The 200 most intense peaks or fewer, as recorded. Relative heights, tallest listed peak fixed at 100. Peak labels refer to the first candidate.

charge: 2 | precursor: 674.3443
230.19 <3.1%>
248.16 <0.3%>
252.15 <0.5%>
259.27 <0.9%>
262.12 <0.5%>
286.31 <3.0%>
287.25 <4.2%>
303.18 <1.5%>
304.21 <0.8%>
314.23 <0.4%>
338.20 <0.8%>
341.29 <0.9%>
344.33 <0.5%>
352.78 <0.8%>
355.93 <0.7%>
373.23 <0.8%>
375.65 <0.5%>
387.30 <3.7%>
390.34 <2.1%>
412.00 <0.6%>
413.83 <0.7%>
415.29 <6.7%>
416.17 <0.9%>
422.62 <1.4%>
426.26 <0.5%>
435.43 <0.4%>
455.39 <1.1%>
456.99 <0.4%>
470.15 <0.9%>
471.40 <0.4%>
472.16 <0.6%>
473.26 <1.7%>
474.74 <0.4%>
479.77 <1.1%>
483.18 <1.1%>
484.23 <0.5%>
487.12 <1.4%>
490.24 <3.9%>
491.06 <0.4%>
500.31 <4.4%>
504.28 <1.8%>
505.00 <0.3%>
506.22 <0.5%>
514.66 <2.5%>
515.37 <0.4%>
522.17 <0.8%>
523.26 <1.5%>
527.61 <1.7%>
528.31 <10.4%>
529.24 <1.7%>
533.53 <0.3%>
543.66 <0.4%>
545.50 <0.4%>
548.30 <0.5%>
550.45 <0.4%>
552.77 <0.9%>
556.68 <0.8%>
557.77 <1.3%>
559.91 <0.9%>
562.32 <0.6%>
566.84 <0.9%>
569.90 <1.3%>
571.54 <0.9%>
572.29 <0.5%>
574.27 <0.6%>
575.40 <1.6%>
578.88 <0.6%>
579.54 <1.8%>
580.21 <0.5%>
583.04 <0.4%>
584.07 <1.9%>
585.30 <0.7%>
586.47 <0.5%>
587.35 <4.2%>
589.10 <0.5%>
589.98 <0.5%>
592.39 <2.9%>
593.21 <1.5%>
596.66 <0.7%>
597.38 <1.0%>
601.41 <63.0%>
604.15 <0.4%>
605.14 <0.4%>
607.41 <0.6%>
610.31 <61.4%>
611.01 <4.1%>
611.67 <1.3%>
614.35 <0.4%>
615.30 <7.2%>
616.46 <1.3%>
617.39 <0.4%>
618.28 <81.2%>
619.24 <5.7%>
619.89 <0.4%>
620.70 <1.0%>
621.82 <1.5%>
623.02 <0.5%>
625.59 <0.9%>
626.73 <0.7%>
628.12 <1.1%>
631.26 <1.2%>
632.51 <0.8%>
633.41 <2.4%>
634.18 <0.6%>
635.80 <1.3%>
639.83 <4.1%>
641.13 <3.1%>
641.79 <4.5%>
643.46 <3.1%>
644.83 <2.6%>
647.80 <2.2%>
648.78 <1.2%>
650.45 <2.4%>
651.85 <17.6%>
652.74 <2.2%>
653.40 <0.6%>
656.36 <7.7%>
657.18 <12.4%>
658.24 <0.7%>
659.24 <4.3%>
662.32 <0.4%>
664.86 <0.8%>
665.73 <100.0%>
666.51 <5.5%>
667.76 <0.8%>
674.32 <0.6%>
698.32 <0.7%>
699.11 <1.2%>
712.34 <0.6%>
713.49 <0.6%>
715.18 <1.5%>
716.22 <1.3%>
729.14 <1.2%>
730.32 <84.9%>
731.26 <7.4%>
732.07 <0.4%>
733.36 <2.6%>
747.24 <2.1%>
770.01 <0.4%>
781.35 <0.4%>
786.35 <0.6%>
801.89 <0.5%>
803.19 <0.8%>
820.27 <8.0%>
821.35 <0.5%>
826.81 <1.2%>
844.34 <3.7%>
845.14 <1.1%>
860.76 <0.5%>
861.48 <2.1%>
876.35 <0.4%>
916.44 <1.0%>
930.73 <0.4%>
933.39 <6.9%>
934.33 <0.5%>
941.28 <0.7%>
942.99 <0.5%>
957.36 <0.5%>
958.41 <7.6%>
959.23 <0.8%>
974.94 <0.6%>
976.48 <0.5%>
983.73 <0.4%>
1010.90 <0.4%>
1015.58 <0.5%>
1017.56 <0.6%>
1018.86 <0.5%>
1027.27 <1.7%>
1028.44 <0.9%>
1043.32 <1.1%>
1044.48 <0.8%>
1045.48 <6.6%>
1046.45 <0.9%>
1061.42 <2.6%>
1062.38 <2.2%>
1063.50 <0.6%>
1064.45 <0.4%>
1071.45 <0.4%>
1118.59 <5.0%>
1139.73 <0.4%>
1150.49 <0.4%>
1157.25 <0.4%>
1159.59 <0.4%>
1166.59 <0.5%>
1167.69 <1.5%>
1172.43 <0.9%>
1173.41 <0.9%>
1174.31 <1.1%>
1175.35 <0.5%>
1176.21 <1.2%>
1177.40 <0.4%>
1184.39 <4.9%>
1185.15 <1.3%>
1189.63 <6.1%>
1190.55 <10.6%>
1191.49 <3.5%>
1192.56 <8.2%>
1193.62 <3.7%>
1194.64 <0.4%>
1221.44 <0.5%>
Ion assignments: precursor-H2O++ (665.73), b5 (730.32), y5 (618.28), b9++ (601.41), b3 (528.31), y7 (820.27), b7 (958.41), b5 iso1 (731.26), b4 (615.30), y8 (933.39), b2 (415.29), b8 (1045.48), y5 iso1 (619.24), a3 (500.31), b1 (287.25), a4 (587.35), b6 (844.34), a2 (387.30), y9 (1061.42), y6 (733.36), y9 iso1 (1062.38), b3 iso1 (529.24), b4 iso1 (616.46), b6 iso1 (845.14), b2 iso1 (416.17), b8 iso1 (1046.45), b7 iso1 (959.23), y8 iso1 (934.33), y7 iso1 (821.35)
First choice: [TMT6plex]-GQLSDNNSRQ
Confidence in the match: near certain, 99%
Intensity explained: 58%; Bond coverage: 9 of 9; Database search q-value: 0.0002; From protein: Vacuolar protein sorting-associated protein 26B (Vps26b, Q8C0E2); Position in protein: 327-336; Taxon: Mus musculus; Order taken from the database: none

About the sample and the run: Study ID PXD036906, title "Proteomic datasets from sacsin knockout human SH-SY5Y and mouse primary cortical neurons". organism=Mus musculus. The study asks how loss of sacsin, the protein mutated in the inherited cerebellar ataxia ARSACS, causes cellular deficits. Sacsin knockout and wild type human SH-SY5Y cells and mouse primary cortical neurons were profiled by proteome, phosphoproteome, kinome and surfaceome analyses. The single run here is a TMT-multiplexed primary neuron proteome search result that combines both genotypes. Digested with trypsin. Ions fragmented via CID. Fragment m/z values are accurate only to about 0.5.